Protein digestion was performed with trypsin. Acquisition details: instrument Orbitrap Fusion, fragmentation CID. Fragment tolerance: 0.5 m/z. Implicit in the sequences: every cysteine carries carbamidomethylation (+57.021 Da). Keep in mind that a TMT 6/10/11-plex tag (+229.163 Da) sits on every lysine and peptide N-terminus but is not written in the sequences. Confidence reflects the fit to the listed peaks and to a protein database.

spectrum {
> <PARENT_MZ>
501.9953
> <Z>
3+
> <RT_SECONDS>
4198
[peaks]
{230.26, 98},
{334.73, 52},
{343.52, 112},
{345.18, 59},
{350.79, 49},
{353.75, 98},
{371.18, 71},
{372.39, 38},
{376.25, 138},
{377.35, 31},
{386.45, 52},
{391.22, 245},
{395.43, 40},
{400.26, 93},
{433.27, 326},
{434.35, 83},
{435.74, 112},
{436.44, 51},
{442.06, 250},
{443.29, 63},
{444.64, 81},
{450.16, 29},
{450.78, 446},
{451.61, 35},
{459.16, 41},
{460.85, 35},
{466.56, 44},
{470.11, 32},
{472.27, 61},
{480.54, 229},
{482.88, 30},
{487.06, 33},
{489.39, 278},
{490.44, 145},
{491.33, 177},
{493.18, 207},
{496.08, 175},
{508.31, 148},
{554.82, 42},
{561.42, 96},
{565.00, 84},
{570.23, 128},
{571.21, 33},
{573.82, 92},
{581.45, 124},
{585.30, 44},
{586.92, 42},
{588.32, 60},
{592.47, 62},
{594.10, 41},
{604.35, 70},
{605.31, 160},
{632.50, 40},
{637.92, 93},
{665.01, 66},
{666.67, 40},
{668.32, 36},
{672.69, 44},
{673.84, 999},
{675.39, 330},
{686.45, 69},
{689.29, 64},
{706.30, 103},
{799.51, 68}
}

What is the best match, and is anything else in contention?
1. IKAEDLK	confident

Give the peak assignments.
376.25 y_1, 377.35 y_1+i, 442.06 b_4-H2O^2, 450.78 b_4^2, 489.39 y_2, 496.08 p-H2O^3, 508.31 b_5^2, 565.00 b_6^2, 581.45 y_6^2, 604.35 y_3